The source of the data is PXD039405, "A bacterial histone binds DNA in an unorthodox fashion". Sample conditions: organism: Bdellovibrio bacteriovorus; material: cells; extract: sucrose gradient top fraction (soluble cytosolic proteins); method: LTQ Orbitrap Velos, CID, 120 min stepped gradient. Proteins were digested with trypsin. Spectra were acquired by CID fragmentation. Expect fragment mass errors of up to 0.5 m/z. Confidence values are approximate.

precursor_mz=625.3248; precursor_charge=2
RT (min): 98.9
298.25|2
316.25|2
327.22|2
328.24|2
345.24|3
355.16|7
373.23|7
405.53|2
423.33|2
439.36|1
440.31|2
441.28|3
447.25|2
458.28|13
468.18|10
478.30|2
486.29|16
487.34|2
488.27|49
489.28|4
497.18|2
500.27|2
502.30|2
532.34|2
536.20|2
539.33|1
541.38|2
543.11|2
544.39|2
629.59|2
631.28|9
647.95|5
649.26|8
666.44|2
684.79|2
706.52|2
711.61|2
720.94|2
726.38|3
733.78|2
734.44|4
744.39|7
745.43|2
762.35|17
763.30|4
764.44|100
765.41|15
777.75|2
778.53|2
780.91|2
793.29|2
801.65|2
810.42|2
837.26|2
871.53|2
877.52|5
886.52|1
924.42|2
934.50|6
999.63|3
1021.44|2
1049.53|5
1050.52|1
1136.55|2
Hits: {"LSDGIYLPTDR": "99%"}
Explained intensity: 76%
Backbone bonds with an ion: 6 of 10
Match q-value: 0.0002
Species: Bdellovibrio bacteriovorus
Residues the ladder does not order: L1-S2, P8-R11
Annotation:
345.24  a4
355.16  b4-H2O
458.28  a5
468.18  b5-H2O or y8++
486.29  b5
487.34  b5 13C
488.27  y4
489.28  y4 13C
631.28  b6-H2O
649.26  b6
734.44  a7
744.39  b7-H2O
745.43  b7-H2O 13C
762.35  b7
763.30  b7 13C
764.44  y6
765.41  y6 13C
877.52  y7
934.50  y8
1049.53  y9
1050.52  y9 13C